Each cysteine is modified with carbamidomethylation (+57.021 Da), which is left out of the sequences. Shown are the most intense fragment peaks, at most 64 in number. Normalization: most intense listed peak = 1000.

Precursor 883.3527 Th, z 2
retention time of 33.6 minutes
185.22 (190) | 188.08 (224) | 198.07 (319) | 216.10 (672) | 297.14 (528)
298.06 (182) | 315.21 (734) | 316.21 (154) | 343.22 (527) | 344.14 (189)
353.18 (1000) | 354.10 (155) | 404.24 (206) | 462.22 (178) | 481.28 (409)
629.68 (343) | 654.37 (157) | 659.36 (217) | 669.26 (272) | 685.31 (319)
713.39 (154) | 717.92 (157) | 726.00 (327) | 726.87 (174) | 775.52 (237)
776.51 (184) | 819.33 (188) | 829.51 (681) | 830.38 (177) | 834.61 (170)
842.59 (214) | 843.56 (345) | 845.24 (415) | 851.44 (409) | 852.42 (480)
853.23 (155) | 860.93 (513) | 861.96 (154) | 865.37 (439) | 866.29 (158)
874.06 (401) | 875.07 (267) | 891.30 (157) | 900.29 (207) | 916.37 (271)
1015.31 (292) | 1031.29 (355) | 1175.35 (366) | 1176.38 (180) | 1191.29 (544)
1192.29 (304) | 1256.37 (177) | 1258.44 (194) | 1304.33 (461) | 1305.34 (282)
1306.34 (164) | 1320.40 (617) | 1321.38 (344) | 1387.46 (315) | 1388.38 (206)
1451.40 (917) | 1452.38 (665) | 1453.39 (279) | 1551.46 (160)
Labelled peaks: 185.22 = y1, 188.08 = a2, 198.07 = b2-H2O, 216.10 = b2, 297.14 = b3-H2O, 315.21 = b3, 353.18 = y3, 354.10 = y3 13C, 462.22 = b4, 481.28 = y4, 669.26 = y6, 829.51 = y7, 830.38 = y7 13C, 874.06 = p-H2O^2, 900.29 = y8, 1015.31 = y9, 1175.35 = y10, 1176.38 = y10 13C, 1304.33 = y11, 1305.34 = y11 13C, 1451.40 = y12, 1452.38 = y12 13C
Proposed sequence: NTVM[+15.9949]ECDACGMQPAR[+10.0083] [favoured] or NTVMECDACGM[+15.9949]QPAR[+10.0083] [outside chance]
Protein: Cartilage oligomeric matrix protein (COMP, A0A8D2BJ94); Neutral mass: 1764.691 Da

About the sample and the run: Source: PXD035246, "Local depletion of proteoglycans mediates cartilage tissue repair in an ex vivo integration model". Taxonomy: Sus scrofa domesticus. Digested with trypsin. The measurements used Orbitrap Fusion Lumos as the mass spectrometer and HCD for fragmentation. The fragment scans are low resolution (about ±0.5 m/z).